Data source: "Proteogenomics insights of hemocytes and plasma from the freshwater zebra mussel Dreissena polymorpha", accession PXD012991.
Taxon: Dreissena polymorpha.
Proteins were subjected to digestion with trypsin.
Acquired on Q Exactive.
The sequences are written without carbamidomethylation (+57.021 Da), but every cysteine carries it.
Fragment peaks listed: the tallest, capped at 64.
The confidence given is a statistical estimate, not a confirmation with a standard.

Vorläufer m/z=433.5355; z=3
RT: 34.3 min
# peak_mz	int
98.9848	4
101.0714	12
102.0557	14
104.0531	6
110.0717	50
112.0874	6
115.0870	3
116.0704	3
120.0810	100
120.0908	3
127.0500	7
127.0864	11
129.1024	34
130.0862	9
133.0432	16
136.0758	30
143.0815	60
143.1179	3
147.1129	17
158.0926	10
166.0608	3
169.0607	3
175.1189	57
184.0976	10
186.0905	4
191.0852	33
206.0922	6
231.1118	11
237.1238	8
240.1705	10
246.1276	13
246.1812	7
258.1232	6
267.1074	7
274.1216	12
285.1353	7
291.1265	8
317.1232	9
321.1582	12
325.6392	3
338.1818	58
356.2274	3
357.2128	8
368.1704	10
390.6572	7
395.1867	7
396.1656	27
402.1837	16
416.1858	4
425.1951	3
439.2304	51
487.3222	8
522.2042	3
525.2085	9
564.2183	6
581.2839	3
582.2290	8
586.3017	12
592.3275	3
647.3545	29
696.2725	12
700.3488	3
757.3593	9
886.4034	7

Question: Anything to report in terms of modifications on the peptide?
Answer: Nope.

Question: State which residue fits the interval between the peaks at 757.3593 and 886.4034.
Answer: The gap comes to 129.0441. The residue that fits is glutamate (E), residue mass 129.0426.

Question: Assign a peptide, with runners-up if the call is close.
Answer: QFHEGNFTYR
Posterior probability: 99%

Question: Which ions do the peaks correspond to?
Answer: F immonium (120.0810) | y2 (338.1818) | y1 (175.1189) | y3 (439.2304) | H immonium (110.0717) | Y immonium (136.0758) | b3-NH3 (396.1656) | E immonium (102.0557) | b6-NH3 (696.2725) | a1 (101.0714) | y2-NH3 (321.1582) | y4 (586.3017) | y1-NH3 (158.0926) | y6 (757.3593) | b4-NH3 (525.2085) | b5-NH3 (582.2290) | b5-H2O^2+ (291.1265) | b3-H2O (395.1867) | int(HE) (267.1074) | y7 (886.4034) | y4-NH3^2+ (285.1353) | R-NH3 immonium (112.0874) | b2-H2O (258.1232) | y5 (700.3488)

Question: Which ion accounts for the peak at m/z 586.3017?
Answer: Peak m/z 586.3017 -> y4: the last 4 residues (FTYR), charge 1+.